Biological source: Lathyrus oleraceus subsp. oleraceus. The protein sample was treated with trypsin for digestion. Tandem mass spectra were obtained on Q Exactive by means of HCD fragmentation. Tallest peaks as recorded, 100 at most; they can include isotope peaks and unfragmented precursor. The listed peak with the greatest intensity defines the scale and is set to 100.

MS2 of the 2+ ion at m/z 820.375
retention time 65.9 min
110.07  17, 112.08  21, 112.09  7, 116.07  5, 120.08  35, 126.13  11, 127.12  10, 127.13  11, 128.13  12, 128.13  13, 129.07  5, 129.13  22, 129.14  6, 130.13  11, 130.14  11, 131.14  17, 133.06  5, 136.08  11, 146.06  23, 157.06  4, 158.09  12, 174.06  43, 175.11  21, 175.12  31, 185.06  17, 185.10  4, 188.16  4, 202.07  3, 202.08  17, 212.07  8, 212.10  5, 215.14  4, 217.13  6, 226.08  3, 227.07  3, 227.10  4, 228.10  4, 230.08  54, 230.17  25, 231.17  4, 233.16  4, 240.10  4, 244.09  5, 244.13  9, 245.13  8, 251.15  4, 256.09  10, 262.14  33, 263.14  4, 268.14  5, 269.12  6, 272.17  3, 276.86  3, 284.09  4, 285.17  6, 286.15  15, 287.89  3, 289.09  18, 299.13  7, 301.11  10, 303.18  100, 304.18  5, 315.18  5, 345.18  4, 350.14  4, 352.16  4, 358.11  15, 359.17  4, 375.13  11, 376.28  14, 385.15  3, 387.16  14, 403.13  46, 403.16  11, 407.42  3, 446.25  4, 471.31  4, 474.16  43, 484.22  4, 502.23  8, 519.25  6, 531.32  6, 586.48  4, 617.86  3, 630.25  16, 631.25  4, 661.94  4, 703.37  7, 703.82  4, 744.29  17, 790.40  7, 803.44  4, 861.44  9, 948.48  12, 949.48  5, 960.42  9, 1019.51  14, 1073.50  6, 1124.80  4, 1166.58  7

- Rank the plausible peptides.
  [+42.0106]-MDNAFASASAITDQR (0.99)

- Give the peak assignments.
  [(112.09, "R-NH3 immonium"), (120.08, "F immonium"), (126.13, "tag reporter"), (127.12, "tag reporter"), (127.13, "tag reporter"), (128.13, "tag reporter"), (128.13, "tag reporter"), (129.13, "tag reporter"), (129.14, "tag reporter"), (130.13, "tag reporter"), (130.14, "tag reporter"), (131.14, "tag reporter"), (146.06, "a1"), (158.09, "y1-NH3"), (174.06, "b1"), (175.12, "y1"), (202.08, "int. DN-CO"), (215.14, "int. IT"), (230.08, "int. DN"), (244.09, "int. DQ"), (285.17, "y2-H2O"), (286.15, "y2-NH3"), (289.09, "b2"), (301.11, "int. DNA"), (303.18, "y2"), (304.18, "y2 iso1"), (375.13, "a3"), (403.13, "b3"), (474.16, "b4"), (502.23, "y4-NH3"), (519.25, "y4"), (703.37, "y6"), (790.40, "y7"), (861.44, "y8"), (948.48, "y9"), (949.48, "y9 iso1"), (1019.51, "y10"), (1166.58, "y11")]

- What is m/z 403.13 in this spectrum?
  At m/z 403.13 the ion is b3, which denotes the first 3 residues (MDN), charge 1+.

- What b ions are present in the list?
  b1, b2, b3 and b4.